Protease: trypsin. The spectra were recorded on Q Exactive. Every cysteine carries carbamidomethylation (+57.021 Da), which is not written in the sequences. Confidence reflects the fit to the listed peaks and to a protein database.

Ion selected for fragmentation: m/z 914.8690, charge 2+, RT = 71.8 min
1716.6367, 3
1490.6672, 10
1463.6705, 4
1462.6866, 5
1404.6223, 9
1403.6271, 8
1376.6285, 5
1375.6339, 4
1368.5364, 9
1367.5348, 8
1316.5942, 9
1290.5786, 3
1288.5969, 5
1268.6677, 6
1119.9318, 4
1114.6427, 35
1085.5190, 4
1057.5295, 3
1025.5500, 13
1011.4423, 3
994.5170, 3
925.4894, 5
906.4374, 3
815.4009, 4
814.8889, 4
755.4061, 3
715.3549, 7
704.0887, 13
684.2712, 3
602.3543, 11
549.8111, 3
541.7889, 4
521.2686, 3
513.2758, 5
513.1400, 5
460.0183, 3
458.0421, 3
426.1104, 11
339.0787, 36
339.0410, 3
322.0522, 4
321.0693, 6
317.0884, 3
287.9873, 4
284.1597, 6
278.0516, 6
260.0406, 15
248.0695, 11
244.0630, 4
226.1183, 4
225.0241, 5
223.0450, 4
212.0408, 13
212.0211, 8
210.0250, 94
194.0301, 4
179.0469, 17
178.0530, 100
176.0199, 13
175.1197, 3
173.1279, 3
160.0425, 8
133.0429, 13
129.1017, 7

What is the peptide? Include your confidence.
ISTCPRPLCCASSCC
Probability: 0.99
Alternative assignments: -

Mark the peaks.
133.0429 imm. C(cam), 173.1279 a2, 179.0469 y1, 284.1597 b3-H2O, 321.0693 y2-H2O, 339.0787 y2, 426.1104 y3, 513.1400 y4, 684.2712 y11^2, 715.3549 b6, 925.4894 b8, 1057.5295 a9, 1085.5190 b9, 1288.5969 a11, 1316.5942 b11, 1367.5348 y11, 1368.5364 y11 13C, 1375.6339 a12, 1376.6285 a12 13C, 1403.6271 b12, 1404.6223 b12 13C, 1490.6672 b13